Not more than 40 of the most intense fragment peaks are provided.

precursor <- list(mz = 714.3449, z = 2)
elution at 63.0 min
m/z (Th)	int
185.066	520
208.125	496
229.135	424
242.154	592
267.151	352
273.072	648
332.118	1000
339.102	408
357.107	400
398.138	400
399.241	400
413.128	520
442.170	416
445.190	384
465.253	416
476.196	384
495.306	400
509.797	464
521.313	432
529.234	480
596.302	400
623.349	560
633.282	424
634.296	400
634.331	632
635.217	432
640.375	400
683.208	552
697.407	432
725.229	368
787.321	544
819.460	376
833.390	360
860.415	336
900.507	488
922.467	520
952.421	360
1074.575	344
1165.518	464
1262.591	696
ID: DDTSFGGNLGKAVF [0.45]
Labelled peaks:
y5+: 521.313
b13+: 1262.591

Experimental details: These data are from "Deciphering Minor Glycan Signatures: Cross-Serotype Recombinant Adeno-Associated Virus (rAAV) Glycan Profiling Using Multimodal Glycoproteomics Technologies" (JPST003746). The study profiles minor glycan signatures in recombinant adeno-associated virus preparations across serotypes using lectin microarrays and LC-MS/MS glycoproteomics. Runs compare Urtica dioica lectin (UDA) single-step protein-level enrichment with UDA protein/glycopeptide dual enrichment around Asp-N digestion, on vectors of different serotypes including empty capsids. Conditions of this sample: organism: adeno-associated virus (recombinant vector); strain: AAV serotype 5; material: purified recombinant AAV vector preparation. The digest was prepared with Asp-N. The mass spectrometer was timsTOF fleX MALDI-2.